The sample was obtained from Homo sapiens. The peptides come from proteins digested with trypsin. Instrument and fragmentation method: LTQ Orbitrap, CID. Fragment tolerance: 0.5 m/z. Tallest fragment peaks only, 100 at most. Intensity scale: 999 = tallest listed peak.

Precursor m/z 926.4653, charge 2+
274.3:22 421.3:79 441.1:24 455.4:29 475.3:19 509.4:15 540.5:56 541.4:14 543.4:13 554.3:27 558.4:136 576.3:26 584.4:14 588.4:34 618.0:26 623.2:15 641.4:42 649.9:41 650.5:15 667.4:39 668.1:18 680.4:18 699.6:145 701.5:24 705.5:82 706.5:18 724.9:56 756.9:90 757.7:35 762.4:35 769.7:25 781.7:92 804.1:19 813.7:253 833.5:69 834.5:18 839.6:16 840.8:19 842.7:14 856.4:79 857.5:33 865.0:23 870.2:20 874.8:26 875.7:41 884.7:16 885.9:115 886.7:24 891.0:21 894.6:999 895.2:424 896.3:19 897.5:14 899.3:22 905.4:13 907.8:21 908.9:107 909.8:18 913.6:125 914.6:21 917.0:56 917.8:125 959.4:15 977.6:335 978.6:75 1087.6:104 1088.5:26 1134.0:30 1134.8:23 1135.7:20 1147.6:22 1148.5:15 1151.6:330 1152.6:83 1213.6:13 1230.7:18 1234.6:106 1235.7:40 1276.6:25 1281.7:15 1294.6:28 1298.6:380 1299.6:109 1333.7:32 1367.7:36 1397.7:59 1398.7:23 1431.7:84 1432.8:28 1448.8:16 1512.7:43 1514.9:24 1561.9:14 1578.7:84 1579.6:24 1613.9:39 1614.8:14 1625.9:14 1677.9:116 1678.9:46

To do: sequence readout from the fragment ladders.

The precursor at m/z 926.4653 with charge 2+ has a neutral mass of 1850.916 Da.

From a start of water plus a proton (19.018), the y ions read from the C-terminal end:
y2 274.3: +255.3 = tentatively R + V, order unknown
y3 421.3: +147.0 = F
y4 558.4: +137.1 = H
y5 705.5: +147.1 = possibly F, or M(+15.99)
y6 833.5: +128.0 = K/Q
y8 977.6: +144.1 = tentatively G + S, order unknown
y(n) 1151.6: +174.0 = possibly S + S
y(n) 1298.6: +147.0 = F
y(n) 1397.7: +99.1 = V
y(n) 1512.7: +115.0 = D
What remains between the final y ion and the whole peptide (MH+)? 339.2 = an unresolved gap

Stepping through the b ions from the N-terminus, beginning from a proton (1.007):
b(n) 455.4: +454.4 = an unresolved gap
b(n) 554.3: +98.9 = V
b(n) 701.5: +147.2 = F
b(n) 1147.6: +446.1 = an unresolved gap
b(n) 1294.6: +147.0 = possibly F, or M(+15.99)
b(n) 1431.7: +137.1 = H
b(n) 1578.7: +147.0 = F
b(n) 1677.9: +99.2 = V
MH+ minus water minus the last b ion: 156.0 = R

That gives [339.2]DVF[174.0][144.1](K/Q)[147.0]HFVR; these steps do not settle the rest.

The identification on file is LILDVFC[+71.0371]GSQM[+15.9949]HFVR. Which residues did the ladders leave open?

Gap 339.2 -> LIL (339.252)
Gap 174.0 -> C[+71.0371] (174.046)
Gap 144.1 -> GS (144.053)
Gap 147.0 -> M[+15.9949] (147.035)
The whole peptide comes to 1850.917 Da, against 1850.916 measured.

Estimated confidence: high
Peak identities:
ion	m/z
y2	274.3
y3	421.3
y4	558.4
y5	705.5
y6	833.5
y8	977.6
y9	1151.6
y9^2+	576.3
y10	1298.6
y10^2+	649.9
y11	1397.7
y11^2+	699.6
y12	1512.7
y12^2+	756.9
y13^2+	813.7
b4	455.4
b5	554.3
b6	701.5
b10	1147.6
b11	1294.6
b12	1431.7
b13	1578.7
b14	1677.9
b11-H2O	1276.6
prec-H2O^2+	917.8
y5 M+1	706.5
y6 M+1	834.5
y8 M+1	978.6
b10 M+1	1148.5
y9 M+1	1152.6
y10 M+1	1299.6
y11 M+1	1398.7
b12 M+1	1432.8
b13 M+1	1579.6
b14 M+1	1678.9